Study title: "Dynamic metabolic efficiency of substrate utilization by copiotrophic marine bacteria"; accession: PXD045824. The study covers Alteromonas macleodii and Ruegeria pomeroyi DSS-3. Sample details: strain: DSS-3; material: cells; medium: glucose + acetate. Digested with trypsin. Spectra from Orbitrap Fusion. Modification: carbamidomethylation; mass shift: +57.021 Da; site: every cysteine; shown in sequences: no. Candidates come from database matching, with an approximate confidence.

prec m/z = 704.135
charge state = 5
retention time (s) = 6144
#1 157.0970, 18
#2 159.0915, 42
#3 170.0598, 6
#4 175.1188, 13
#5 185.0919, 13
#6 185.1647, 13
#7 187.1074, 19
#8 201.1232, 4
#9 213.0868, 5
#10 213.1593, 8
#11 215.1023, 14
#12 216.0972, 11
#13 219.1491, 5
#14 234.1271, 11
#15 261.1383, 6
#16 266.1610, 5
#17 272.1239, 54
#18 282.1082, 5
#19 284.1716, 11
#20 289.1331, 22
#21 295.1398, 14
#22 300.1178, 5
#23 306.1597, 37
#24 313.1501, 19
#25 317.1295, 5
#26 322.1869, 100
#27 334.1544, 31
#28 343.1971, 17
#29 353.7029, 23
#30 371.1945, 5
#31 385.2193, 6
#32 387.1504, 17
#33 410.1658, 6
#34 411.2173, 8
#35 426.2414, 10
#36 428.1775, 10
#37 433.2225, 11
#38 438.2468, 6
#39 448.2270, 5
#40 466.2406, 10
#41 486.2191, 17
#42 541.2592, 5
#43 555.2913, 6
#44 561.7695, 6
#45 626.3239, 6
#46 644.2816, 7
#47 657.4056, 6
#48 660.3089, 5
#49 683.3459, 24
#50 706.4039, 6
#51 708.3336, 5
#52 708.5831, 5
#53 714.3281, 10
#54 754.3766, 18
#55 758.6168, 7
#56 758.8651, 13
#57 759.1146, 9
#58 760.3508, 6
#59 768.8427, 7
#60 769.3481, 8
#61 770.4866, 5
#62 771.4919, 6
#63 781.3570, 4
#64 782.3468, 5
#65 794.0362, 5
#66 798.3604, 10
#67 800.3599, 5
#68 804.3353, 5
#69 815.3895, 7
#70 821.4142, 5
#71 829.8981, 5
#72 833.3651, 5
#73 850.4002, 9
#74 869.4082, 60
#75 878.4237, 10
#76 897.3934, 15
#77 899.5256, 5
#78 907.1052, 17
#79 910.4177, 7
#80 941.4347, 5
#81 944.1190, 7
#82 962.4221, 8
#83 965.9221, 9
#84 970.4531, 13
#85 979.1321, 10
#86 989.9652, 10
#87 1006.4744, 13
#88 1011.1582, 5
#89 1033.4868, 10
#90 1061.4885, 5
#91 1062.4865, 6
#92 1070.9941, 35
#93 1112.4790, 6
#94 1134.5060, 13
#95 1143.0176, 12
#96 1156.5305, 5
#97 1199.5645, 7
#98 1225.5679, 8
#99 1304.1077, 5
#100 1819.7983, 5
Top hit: VGDVDPSQIGGLTHPLHGAEGGNGEWDDIRDFR
Probability correct: 99%
Not ruled out: none found
Theoretical neutral mass: 3515.6454 Da; Matched intensity: 55%; Backbone bonds with an ion: 17 of 32; Protein match: Isoleucine--tRNA ligase (ileS, Q5LNR7); Protein positions: 305-337; Taxon: Ruegeria pomeroyi
Marked peaks: 157.0970 = b2, 159.0915 = immonium W, 175.1188 = y1, 185.0919 = internal PS, 187.1074 = internal DV-CO, 213.0868 = internal DP, 215.1023 = internal DV, 216.0972 = internal SQ, 272.1239 = b3, 282.1082 = internal DPS-H2O, 295.1398 = internal PSQ-H2O, 300.1178 = internal DPS, 313.1501 = internal PSQ, 322.1869 = y2, 343.1971 = a4, 353.7029 = y5^2+, 371.1945 = b4, 385.2193 = internal DIR, 387.1504 = internal GDVD, 411.2173 = y6^2+, 428.1775 = internal DPSQ, 486.2191 = b5, 561.7695 = y8^2+, 644.2816 = y17^3+, 706.4039 = y5, 714.3281 = y19^3+, 768.8427 = y13^2+, 769.3481 = y13^2+ 13C, 798.3604 = b8, 833.3651 = y14^2+, 850.4002 = y23^3+, 869.4082 = y24^3+, 897.3934 = y16^2+, 907.1052 = y25^3+, 965.9221 = y17^2+, 1011.1582 = y28^3+, 1062.4865 = y19-NH3^2+, 1070.9941 = y19^2+
Probable second peptide in the scan: WFVLSDSPPERDVEWTDAGAEAAHK/4 at m/z 704.09, with 284.1716 = y2, 334.1544 = b2, 433.2225 = b3, 555.2913 = y5, 626.3239 = y6, 683.3459 = y7, 970.4531 = y10, 1156.5305 = y11